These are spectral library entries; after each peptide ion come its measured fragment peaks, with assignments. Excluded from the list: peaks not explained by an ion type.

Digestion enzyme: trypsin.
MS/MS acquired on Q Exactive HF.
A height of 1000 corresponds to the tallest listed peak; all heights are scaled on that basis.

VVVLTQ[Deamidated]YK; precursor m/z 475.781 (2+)
'129.101','825' y1-H2O
'130.085','251' y1-NH3
'136.075','972' Imm-Y
'147.112','427' y1
'171.148','1000' a2
'199.143','501' b2
'310.174','306' y2
'540.263','209' y4
'653.343','202' y5
'752.413','493' y6
How sure: firm

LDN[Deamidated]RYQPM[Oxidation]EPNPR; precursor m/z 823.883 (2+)
'136.076','43' Imm-Y
'175.119','110' y1
'255.145','81' y2-NH3
'272.171','142' y2
'483.269','217' y4
'500.245','28' b4
'620.314','89' y10-CH4SO++
'652.311','56' y10++
'652.811','59' y10++ isotope
'677.827','425' y11-CH4SO++
'709.827','272' y11++
'710.326','292' y11++ isotope
'791.367','63' b6
'791.882','1000' precursor-CH4SO++
'814.884','57' precursor-H2O++
'856.396','63' y7
'1100.503','59' b9-CH4SO
'1311.600','24' b11-CH4SO
How sure: firm

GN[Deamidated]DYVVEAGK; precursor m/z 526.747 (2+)
'102.055','123' Imm-E
'129.102','1000' y1-H2O
'130.086','276' y1-NH3
'136.075','861' Imm-Y
'147.113','410' y1
'171.149','180' int. VV-CO
'173.056','330' b2
'186.123','106' y2-H2O
'199.144','196' int. VV
'201.123','361' int. VE-CO
'204.134','264' y2
'229.118','144' int. VE
'231.060','117' int. N[Deamidated]D
'235.144','113' int. YV-CO
'263.139','89' int. YV
'275.171','378' y3
'288.082','237' b3
'386.203','132' y4-H2O
'404.213','241' y4
'503.282','439' y5
'602.351','335' y6
'765.414','184' y7
How sure: firm